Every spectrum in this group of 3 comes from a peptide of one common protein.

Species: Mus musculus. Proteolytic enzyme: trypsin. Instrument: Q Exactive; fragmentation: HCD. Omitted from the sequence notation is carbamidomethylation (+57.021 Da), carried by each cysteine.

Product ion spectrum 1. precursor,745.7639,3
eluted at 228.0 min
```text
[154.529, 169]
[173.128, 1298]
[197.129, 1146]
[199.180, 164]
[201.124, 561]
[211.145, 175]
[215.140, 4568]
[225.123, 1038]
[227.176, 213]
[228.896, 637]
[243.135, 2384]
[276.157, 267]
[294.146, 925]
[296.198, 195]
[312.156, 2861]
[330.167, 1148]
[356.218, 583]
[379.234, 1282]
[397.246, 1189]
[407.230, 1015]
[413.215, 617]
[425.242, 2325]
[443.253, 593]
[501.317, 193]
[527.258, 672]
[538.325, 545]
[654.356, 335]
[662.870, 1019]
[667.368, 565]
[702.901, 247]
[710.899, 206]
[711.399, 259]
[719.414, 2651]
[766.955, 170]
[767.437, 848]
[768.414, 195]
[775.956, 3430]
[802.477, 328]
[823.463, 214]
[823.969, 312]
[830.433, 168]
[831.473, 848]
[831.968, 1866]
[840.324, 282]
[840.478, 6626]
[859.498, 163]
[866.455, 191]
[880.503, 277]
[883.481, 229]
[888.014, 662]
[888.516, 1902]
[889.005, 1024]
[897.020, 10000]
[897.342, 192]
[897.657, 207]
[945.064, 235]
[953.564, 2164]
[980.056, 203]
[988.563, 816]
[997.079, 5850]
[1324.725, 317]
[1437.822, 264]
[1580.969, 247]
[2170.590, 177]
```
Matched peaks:
173.128 → int. LS-CO
199.180 → int. IL-CO
201.124 → int. LS
215.140 → a2
225.123 → b2-H2O
227.176 → int. IL
243.135 → b2
276.157 → y2
312.156 → b3-H2O
330.167 → b3
356.218 → int. ILE
413.215 → y3
425.242 → b4-H2O
443.253 → b4
527.258 → y4
538.325 → b5-H2O
654.356 → y11-NH3++
662.870 → y11++
667.368 → b6-H2O
710.899 → y12-NH3++
711.399 → y12-NH3++ iso1
719.414 → y12++
766.955 → y13-H2O++
767.437 → y13-NH3++
775.956 → y13++
831.473 → y14-H2O++
831.968 → y14-NH3++
840.478 → y14++
866.455 → y7-NH3
883.481 → y7
888.014 → y15-H2O++
897.020 → y15++
953.564 → y16++
988.563 → y17-NH3++
997.079 → y17++
1324.725 → y11
1437.822 → y12
Match: ELSILELLNTLLRTVNHEK
Reliability: almost certain, 99%

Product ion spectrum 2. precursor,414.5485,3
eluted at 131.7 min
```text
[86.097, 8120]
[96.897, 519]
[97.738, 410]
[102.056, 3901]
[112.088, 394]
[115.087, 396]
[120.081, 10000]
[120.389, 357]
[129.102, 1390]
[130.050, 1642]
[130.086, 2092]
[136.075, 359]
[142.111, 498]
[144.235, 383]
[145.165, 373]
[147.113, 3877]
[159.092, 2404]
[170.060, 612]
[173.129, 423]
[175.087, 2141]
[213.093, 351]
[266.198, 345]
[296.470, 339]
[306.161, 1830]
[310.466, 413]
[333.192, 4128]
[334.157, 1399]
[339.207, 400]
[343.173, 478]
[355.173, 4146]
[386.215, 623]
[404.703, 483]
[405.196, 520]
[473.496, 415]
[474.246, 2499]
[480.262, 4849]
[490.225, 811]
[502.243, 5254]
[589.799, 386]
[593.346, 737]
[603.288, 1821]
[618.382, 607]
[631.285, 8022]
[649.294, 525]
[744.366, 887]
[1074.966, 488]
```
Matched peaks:
86.097 → Imm-L/I
102.056 → a1
112.088 → Imm-R-NH3
120.081 → Imm-F
129.102 → y1-H2O
130.086 → y1-NH3
147.113 → y1
159.092 → Imm-W
306.161 → int. FW-CO
333.192 → y2
334.157 → int. FW
355.173 → b3-H2O
480.262 → y3
502.243 → b4-H2O
593.346 → y4
631.285 → b5-H2O
649.294 → b5
744.366 → b6-H2O
Match: ESRFELFWK
Reliability: almost certain, 99%

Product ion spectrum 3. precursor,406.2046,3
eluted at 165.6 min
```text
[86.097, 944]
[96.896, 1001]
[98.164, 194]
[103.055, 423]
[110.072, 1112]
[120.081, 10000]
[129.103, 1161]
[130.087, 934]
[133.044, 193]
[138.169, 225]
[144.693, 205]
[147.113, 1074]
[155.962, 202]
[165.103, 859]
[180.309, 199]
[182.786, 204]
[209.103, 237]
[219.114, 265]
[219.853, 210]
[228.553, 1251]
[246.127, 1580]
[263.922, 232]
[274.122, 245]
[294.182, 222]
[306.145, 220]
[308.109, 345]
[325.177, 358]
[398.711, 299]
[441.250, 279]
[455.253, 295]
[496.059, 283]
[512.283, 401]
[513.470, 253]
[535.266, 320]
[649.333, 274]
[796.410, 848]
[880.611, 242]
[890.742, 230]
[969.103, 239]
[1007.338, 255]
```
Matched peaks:
86.097 → Imm-L/I
110.072 → Imm-H
120.081 → Imm-F
129.103 → y1-H2O
130.087 → y1-NH3
133.044 → Imm-C(cam)
147.113 → y1
209.103 → int. HA
219.114 → int. AF
246.127 → int. CL-CO
274.122 → int. CL
294.182 → y2
308.109 → b2
325.177 → y5++
398.711 → y6++
441.250 → y3
455.253 → y7++
512.283 → y4
535.266 → y8++
796.410 → y6
Match: FCLFHAFFK
Reliability: almost certain, 99%

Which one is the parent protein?
Myb-binding protein 1A (Mybbp1a, Q7TPV4).

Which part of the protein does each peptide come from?
ESRFELFWK (276-284), FCLFHAFFK (476-484), ELSILELLNTLLRTVNHEK (1079-1097).

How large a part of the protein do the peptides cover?
37 of the 1344 residues, or 3%.